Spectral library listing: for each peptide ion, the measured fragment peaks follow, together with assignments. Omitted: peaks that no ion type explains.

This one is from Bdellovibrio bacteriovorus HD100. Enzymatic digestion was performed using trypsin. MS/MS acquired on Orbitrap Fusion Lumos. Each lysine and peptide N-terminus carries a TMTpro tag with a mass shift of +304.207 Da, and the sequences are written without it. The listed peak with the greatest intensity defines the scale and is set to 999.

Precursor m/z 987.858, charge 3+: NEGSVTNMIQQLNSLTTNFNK
242.149   176 (int(IQ)); 257.124   181 (int(QQ)); 305.213   198 (intact tag); 370.208   250 (int(IQQ)); 419.257   257 (b1); 451.320   596 (y1);
548.299   218 (b2); 565.362   671 (y2); 674.340   170 (b4-18); 692.350   406 (b4); 712.430   494 (y3); 791.423   566 (b5);
826.475   491 (y4); 892.465   272 (b6); 927.519   633 (y5); 1006.512   690 (b7); 1028.567   558 (y6); 1137.549   999 (b8);
1141.653   213 (y7); 1228.682   183 (y8); 1250.631   825 (b9); 1342.731   236 (y9); 1378.697   289 (b10); 1506.752   185 (b11)
Posterior probability: 99%